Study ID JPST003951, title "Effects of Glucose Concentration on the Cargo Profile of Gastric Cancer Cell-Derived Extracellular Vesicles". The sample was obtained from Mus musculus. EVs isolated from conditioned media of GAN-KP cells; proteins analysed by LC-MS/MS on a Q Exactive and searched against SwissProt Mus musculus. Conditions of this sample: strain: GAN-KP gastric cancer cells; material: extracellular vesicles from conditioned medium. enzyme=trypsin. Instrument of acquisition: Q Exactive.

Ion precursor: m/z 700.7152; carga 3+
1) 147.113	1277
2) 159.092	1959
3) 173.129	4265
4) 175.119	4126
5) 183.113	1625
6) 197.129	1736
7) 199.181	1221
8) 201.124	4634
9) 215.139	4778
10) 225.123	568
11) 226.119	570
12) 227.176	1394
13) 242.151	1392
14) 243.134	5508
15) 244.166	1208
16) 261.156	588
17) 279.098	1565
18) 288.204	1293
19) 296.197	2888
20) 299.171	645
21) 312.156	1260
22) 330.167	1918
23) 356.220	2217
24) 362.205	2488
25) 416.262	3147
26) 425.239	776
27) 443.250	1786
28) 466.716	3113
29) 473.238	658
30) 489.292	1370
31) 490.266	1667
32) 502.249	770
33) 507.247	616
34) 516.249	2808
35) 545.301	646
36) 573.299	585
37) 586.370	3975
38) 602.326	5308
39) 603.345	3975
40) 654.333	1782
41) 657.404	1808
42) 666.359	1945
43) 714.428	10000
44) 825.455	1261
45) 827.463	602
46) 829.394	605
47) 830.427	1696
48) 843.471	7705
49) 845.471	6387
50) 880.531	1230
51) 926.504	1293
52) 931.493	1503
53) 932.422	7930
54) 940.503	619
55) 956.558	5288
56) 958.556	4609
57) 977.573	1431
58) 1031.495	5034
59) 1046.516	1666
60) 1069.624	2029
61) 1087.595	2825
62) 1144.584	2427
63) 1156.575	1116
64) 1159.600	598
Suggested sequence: GGRQPSAYDVILEGAGLQIR
Confidence in the match: near certain, 99%
Other candidates: -
Modifications: none
Error: +5.4 ppm
Explained intensity: 53%
Backbone bonds with an ion: 11 of 19
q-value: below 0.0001
Source protein: Laminin subunit gamma-2 (Lamc2, Q61092)
Organism: Mus musculus
Measured neutral mass: 2099.124 Da
Order not shown by the fragments: G1-A7, Y8-D9, G16-L17
Annotated peaks: 175.119 is y1; 199.181 is IL-CO internal; 215.139 is LE-CO internal; 225.123 is LE-H2O internal; 226.119 is QP internal; 227.176 is IL internal; 242.151 is LQ internal; 243.134 is LE internal; 279.098 is YD internal; 288.204 is y2; 299.171 is GLQ internal; 356.220 is ILE internal; 416.262 is y3; 466.716 is b9++; 507.247 is b10-H2O++; 516.249 is b10++; 586.370 is y5; 654.333 is b7; 657.404 is y6; 714.428 is y7; 825.455 is y8-H2O; 843.471 is y8; 932.422 is b9; 956.558 is y9; 1031.495 is b10; 1144.584 is b11